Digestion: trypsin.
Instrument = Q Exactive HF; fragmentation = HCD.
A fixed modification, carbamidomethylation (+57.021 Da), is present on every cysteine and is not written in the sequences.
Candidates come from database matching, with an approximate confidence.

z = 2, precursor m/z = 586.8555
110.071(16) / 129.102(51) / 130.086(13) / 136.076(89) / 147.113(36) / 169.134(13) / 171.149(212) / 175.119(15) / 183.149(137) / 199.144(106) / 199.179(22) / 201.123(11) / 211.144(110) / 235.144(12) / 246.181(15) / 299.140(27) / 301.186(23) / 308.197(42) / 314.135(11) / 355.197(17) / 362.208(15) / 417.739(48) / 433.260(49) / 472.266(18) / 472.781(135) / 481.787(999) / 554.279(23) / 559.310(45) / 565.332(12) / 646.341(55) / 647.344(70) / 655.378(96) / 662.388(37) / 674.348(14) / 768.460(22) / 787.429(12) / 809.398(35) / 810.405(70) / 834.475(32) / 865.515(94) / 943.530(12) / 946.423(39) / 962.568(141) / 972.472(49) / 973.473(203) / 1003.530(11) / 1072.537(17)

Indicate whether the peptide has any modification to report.
Nope.

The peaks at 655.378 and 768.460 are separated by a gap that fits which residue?
Difference 113.082, in line with leucine or isoleucine (L/I) (residue mass 113.084).

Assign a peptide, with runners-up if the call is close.
PLPPLPEKPGK (0.99)

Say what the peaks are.
129.10: y1-H2O
130.09: y1-NH3
147.11: y1
183.15: a2
211.14: b2
301.19: y3
308.20: b3
355.20: internal PEK
433.26: y8++
472.78: y9-H2O++
481.79: y9++
565.33: internal PLPEK
655.38: y6
662.39: internal PPLPEK
768.46: y7
865.52: y8
962.57: y9

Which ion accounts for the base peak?
Assignment for m/z 481.787: y9++, i.e. the last 9 residues (PPLPEKPGK), charge 2+.

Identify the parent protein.
ATP synthase subunit b (atp5pb, A0A8D3B9J4), residues 35 to 45; number of other genes with the same peptide: 1.

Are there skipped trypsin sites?
None were missed.